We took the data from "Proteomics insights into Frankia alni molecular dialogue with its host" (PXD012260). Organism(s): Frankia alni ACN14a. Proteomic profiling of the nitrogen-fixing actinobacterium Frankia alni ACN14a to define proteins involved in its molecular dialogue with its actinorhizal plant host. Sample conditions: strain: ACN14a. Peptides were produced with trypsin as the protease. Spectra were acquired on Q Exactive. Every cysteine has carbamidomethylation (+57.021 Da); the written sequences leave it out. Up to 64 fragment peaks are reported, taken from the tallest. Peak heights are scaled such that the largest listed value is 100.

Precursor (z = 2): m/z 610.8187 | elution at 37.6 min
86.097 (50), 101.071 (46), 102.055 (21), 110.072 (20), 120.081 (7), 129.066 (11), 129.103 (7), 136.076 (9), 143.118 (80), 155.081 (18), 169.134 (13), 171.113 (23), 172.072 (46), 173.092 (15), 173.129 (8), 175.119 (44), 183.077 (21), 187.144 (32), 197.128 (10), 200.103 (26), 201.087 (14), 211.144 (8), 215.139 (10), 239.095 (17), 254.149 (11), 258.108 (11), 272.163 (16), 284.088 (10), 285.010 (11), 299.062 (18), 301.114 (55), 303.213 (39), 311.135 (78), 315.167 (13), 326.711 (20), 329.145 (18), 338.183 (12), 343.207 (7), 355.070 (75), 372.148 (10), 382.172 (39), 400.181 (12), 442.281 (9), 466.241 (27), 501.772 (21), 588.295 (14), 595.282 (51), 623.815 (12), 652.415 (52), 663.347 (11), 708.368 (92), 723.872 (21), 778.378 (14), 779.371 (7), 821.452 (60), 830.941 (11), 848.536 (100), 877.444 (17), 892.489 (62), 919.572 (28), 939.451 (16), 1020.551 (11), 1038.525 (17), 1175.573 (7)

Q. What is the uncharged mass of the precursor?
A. The calculation (m/z − 1.00728) × 2 returns 1219.623 Da.

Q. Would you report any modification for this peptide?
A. None.

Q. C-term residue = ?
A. The residue is arginine (R).

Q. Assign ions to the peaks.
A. y_1 175.119, y_2 338.183, y_3 466.241, y_4 595.282, y_5 708.368, y_6 821.452, y_7 892.489, y_8 1020.551, b_2 201.087, b_3 329.145, b_4 400.181, y_8-H2O++ 501.772, b_2-H2O 183.077, b_3-H2O 311.135, b_4-H2O 382.172, a_1 102.055, a_2 173.092, imm(L/I) 86.097, imm(Q) 101.071, imm(Y) 136.076

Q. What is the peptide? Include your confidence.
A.
1. EAQALLEQYR (99%)
Another precursor seems to contribute: NGEAPVPIVAPR (2+, m/z 610.34): b_2 172.072, b_3 301.114, y_3 343.207, y_4 442.281, y_6 652.415, y_8 848.536, y_9 919.572